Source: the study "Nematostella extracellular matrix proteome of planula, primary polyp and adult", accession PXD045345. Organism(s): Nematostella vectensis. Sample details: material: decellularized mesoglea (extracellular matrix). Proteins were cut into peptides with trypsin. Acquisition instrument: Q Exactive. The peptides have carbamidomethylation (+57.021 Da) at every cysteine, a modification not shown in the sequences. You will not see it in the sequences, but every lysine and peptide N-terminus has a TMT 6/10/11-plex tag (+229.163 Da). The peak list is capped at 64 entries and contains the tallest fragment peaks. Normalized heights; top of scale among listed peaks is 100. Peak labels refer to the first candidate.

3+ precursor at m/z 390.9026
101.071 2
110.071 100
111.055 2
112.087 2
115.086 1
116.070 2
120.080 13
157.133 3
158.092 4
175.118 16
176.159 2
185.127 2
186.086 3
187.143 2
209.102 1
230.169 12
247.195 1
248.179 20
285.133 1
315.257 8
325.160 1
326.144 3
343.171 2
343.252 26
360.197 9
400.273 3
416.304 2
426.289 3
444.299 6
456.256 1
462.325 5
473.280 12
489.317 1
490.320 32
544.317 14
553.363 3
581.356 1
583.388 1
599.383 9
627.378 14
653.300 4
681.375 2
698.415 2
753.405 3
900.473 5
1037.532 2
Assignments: imm H = 110.07, b2 = 490.32, b1 = 343.25, y1 = 175.12, y5 = 544.32, b3 = 627.38, imm F = 120.08, y4 = 473.28, whole tag = 230.17, y3 = 360.20, a3 = 599.38, a1 = 315.26, a2 = 462.33, y1-NH3 = 158.09, GQ internal = 186.09, AL-CO internal = 157.13, y3-NH3 = 343.17, imm R-NH3 = 112.09, y6 = 681.38, b4 = 698.42, imm Q = 101.07, AL internal = 185.13, y4-NH3 = 456.26, FH internal = 285.13, HA internal = 209.10
First choice: LFHALGQR [0.99]
Calculated mass: 1169.6872 Da; Error: -1.1 ppm; Share of listed intensity explained: 81%; Cleavages seen: 6 of 7; Protein's organism: Nematostella vectensis; Observed mass: 1169.686 Da